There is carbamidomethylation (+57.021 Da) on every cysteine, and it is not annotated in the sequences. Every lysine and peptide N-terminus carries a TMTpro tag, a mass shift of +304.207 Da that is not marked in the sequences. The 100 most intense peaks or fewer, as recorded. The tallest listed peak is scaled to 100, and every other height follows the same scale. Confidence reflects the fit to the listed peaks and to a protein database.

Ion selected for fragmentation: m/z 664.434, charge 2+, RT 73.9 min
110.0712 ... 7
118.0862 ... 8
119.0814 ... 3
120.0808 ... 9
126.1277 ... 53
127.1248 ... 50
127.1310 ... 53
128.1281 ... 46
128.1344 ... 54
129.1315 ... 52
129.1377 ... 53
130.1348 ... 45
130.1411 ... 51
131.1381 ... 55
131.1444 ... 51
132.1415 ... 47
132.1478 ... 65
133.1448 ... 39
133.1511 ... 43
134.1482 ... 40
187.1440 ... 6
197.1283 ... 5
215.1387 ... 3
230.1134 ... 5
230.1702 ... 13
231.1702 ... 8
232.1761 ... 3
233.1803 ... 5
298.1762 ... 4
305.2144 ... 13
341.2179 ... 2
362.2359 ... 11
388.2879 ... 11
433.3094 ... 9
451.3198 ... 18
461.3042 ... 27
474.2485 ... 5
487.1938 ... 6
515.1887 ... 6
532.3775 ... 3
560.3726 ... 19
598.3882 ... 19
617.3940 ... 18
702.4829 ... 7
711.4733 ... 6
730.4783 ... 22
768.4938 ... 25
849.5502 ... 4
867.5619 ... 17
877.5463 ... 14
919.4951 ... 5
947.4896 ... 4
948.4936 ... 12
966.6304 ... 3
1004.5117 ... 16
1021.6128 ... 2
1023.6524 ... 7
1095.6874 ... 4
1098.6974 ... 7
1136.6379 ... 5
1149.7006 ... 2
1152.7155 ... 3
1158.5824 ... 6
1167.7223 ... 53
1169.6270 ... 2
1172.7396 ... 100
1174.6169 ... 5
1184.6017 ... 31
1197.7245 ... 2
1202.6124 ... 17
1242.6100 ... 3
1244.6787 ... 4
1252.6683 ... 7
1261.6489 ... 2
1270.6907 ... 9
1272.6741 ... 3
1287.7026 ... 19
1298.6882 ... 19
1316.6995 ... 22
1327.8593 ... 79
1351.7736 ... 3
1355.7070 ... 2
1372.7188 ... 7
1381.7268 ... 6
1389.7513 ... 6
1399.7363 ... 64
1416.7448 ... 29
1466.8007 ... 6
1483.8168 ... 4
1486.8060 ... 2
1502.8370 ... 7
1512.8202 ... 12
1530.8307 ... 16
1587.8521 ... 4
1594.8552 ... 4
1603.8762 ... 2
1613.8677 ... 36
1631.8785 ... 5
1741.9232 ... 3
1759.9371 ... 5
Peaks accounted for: prec (1327.86); reporter (132.15); reporter (131.14); reporter (128.13); reporter (126.13); reporter (129.14); reporter (127.13); reporter (129.13); reporter (131.14); reporter (130.14); reporter (127.12); reporter (132.14); reporter (128.13); reporter (130.13); reporter (133.15); reporter (134.15); reporter (133.14); b2 (461.30); y4 (768.49); b5 (730.48); b3 (560.37); y2 (598.39); b4 (617.39); y1 (451.32); y5 (867.56); b6 (877.55); cleaved tag (305.21); b1 (362.24); a2 (433.31); immonium F (120.08); a5 (702.48); y3 (711.47); a6 (849.55); y6 (966.63); a3 (532.38)
Ranking:
1) GVVGLFK (0.99)
Modified residues: only the fixed ones
Calculated mass: 1326.8521 Da
Share of listed intensity explained: 62%
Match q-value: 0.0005
Observed mass: 1326.853 Da
Residues the ladder does not order: none

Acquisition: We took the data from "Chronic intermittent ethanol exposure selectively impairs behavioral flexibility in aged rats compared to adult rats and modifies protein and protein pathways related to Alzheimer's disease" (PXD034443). Derived from Rattus norvegicus. Sample conditions: material: hippocampus; time: young adult (8 weeks old at start); tmt mix: ethanol gavage and water gavage rats; fraction: 23. Protein cleavage by trypsin. For these measurements the instrument was Q Exactive HF.